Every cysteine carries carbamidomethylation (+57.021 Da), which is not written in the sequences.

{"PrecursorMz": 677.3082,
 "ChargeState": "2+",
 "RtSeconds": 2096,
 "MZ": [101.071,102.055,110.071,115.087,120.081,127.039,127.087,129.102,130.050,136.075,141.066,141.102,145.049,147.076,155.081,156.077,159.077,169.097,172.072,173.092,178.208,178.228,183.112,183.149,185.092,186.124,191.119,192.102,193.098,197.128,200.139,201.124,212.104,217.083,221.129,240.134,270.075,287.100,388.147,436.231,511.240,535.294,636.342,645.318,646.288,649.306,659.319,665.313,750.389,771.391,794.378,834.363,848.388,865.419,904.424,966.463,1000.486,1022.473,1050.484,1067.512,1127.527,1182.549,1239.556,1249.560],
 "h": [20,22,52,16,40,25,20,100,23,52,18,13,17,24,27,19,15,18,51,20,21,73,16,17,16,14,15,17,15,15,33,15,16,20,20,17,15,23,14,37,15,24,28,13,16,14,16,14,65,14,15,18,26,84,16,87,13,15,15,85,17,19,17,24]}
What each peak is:
| m/z | ion |
|---|---|
| 436.231 | y3 +RNF |
| 535.294 | y4 +V |
| 636.342 | y5 +T |
| 750.389 | y6 +N |
| 865.419 | y7 +D |
| 966.463 | y8 +T |
| 1067.512 | y9 +T |
| 1182.549 | y10 +D |
| 1239.556 | y11 +G |
| 172.072 | b2 +NG |
| 287.100 | b3 +D |
| 388.147 | b4 +T |
| 848.388 | y7-NH3 |
| 1050.484 | y9-NH3 |
| 270.075 | b3-NH3 |
| 120.081 | imm F |
Possible sequences: {"NGDTTDNTVRNF": "99%"}
Mods: none; Formula: C54H84N18O23; Theoretical neutral mass: 1352.5957 Da; Precursor error: +4.6 ppm; Explained intensity: 37%; Bond coverage: 9 of 11; Taxon: Hordeum vulgare; Precursor neutral mass: 1352.602 Da; Stretches of unproven order: R10-F12

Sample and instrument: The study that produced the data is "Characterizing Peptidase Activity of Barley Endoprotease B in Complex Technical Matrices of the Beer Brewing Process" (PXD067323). The study's record names Hordeum vulgare subsp. vulgare and Komagataella phaffii. Enzyme: none (no digestion step). The peptide ions were fragmented by HCD; the mass spectrometer was Orbitrap Fusion Lumos.